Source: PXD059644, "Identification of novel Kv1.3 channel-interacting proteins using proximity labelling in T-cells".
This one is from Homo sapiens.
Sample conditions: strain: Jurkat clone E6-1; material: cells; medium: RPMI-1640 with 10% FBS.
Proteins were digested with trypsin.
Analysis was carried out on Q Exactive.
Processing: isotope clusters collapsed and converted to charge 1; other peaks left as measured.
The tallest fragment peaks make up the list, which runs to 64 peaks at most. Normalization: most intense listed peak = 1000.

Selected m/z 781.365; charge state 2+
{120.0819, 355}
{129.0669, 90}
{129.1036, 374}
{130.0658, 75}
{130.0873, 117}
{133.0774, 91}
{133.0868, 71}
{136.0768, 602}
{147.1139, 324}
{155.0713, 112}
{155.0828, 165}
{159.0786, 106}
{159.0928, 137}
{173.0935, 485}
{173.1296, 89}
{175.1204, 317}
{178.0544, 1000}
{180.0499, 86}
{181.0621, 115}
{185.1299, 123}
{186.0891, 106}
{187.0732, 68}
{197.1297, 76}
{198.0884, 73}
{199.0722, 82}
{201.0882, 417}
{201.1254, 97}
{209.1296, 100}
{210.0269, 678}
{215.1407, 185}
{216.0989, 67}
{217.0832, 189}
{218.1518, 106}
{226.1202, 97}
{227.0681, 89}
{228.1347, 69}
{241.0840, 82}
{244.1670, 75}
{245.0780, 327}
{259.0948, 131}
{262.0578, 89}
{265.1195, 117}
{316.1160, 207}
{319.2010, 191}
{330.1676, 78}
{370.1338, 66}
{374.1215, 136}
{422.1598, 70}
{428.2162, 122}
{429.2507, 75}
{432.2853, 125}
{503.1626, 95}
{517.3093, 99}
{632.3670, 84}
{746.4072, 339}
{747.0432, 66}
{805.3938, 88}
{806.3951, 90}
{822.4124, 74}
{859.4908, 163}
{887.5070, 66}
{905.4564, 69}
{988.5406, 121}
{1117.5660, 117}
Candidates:
#1 AEDEEEINAELTAK | 0.99
Modified residues: none; Calculated monoisotopic mass: 1560.7155 Da; Bond coverage: 10 of 13; Order not shown by the fragments: A1-E2, A9-E10
Identified fragments: y1-H2O 129.1036 | y1-NH3 130.0873 | y1 147.1139 | a2 173.0935 | b2 201.0882 | y2-NH3 201.1254 | y2 218.1518 | b3 316.1160 | y3 319.2010 | int(EDE) 374.1215 | int(EINA) 428.2162 | y4 432.2853 | int(EDEE) 503.1626 | y6 632.3670 | y7 746.4072 | y8 859.4908 | y9 988.5406